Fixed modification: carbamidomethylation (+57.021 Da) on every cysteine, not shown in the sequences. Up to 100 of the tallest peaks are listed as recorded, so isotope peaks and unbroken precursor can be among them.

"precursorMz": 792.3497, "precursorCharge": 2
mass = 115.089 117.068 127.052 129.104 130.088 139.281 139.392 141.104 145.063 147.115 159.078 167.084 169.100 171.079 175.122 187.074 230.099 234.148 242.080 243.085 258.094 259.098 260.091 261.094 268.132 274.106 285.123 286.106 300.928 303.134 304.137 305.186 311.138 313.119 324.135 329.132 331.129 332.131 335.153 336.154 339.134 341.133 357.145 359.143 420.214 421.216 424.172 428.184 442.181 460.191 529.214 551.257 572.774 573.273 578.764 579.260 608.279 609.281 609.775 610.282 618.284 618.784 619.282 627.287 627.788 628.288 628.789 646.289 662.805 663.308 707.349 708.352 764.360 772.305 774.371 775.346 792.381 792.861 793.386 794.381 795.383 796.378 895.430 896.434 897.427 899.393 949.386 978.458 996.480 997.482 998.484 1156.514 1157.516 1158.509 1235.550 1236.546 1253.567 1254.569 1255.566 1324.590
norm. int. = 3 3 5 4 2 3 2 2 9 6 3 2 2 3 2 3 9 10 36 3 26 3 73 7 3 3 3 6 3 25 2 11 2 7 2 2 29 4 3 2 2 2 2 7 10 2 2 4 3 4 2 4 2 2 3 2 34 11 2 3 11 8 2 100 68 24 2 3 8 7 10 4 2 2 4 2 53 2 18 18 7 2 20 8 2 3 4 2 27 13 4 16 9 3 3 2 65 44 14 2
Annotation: 147.115 -> y1+ +K, 234.148 -> y2+ +S, 305.186 -> y3+ +A, 420.214 -> y4+ +D, 551.257 -> y5+ +M, 608.279 -> y6+ +G, 707.349 -> y7+ +V, 895.430 -> y9+ +TS, 996.480 -> y10+ +T, 1156.514 -> y11+ +C, 578.764 -> y11++, 1253.567 -> y12+ +P, 627.287 -> y12++, 662.805 -> y13++ +A, 145.063 -> b2+ +GS, 260.091 -> b3+ +D, 331.129 -> b4+ +A, 428.184 -> b5+ +P, 129.104 -> y1-H2O+, 130.088 -> y1-NH3+, 1235.550 -> y12-H2O+, 618.284 -> y12-H2O++, 127.052 -> b2-H2O+, 242.080 -> b3-H2O+, 313.119 -> b4-H2O+, 772.305 -> b8-H2O+, 117.068 -> a2+, 303.134 -> a4+, 141.104 -> AP-CO internal, 159.078 -> AS internal, 169.100 -> AP internal, 187.074 -> DA internal, 230.099 -> PC-CO internal, 258.094 -> PC internal, 274.106 -> SDA internal, 329.132 -> APC internal, 341.133 -> PCT-H2O internal, 359.143 -> PCT internal, 460.191 -> PCTT internal, 243.085 -> b3-H2O+ M+1, 259.098 -> PC internal M+1, 261.094 -> b3+ M+1, 304.137 -> a4+ M+1, 332.131 -> b4+ M+1, 421.216 -> y4+ M+1, 609.281 -> y6+ M+1, 610.282 -> y6+ M+2, 618.784 -> y12-H2O++ M+1, 619.282 -> y12-H2O++ M+2, 627.788 -> y12++ M+1, 628.288 -> y12++ M+2, 628.789 -> y12++ M+3, 663.308 -> y13++ M+1, 708.352 -> y7+ M+1, 896.434 -> y9+ M+1, 997.482 -> y10+ M+1, 998.484 -> y10+ M+2, 1157.516 -> y11+ M+1, 1158.509 -> y11+ M+2, 1236.546 -> y12-H2O+ M+1, 1254.569 -> y12+ M+1, 1255.566 -> y12+ M+2
Sequences that fit: {"GSDAPCTTSVGMDASK": "almost certain, 99%"}
Mods: only the fixed ones
Theoretical neutral mass: 1582.6603 Da
Precursor error: +15.5 ppm
Explained intensity: 82%
Taxon: Carnobacterium maltaromaticum
Observed mass: 1582.685 Da
Order not shown by the fragments: G1-S2, T8-S9

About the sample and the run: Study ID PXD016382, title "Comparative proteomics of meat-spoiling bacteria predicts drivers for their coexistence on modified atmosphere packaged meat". Conditions of this sample: material: bacterial cells; medium: meat simulation medium; time: exponential growth phase. Proteins were subjected to digestion with trypsin. The spectra come from Q Exactive HF-X, and fragmentation was by HCD.